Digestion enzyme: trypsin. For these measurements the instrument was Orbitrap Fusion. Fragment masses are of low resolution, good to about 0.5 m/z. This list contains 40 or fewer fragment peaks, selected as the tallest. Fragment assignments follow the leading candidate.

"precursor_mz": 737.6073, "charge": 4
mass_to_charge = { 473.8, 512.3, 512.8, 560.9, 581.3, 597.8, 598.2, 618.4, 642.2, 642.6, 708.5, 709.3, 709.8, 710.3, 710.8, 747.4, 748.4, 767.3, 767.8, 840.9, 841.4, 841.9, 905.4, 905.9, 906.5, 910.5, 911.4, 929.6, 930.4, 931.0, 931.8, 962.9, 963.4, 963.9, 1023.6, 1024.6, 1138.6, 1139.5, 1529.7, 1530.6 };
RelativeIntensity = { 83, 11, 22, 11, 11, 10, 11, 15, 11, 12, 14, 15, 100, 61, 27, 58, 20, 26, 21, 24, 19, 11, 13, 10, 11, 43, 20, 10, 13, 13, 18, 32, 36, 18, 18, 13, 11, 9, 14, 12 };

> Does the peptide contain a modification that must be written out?
Yes. Modification list: a TMTpro tag on the N-terminus, carbamidomethylation on C12, carbamidomethylation on C14, carbamidomethylation on C17 and a TMTpro tag on K18.

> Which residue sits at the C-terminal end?
Lysine, K.

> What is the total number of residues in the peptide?
Peptide length = 18 residues.

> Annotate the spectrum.
- 1024.6: y5
- 581.3: y6 2+ +H
- 709.8: y8 2+ +PC[+57.0215]
- 767.3: y9 2+ +D
- 840.9: y10 2+ +F
- 905.4: y11 2+ +E
- 963.4: y12 2+ +D
- 642.6: y12 3+
- 618.4: b3 +[+304.2071]-ALE
- 747.4: b4 +E
- 910.5: b5 +Y
- 1023.6: b6 +L
- 1138.6: b7 +D
- 1529.7: b10 +EFD
- 512.3: b6 2+ or y9 3+
- 748.4: b4 13C
- 911.4: b5 13C
- 1139.5: b7 13C
- 1530.6: b10 13C

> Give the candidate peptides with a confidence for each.
[+304.2071]-ALEEYLDEFDPC[+57.0215]HC[+57.0215]RPC[+57.0215]K[+304.2071], probability 99%

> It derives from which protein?
Complement component C7 (C7, A0A1D5Q0A8), residues 456 to 473.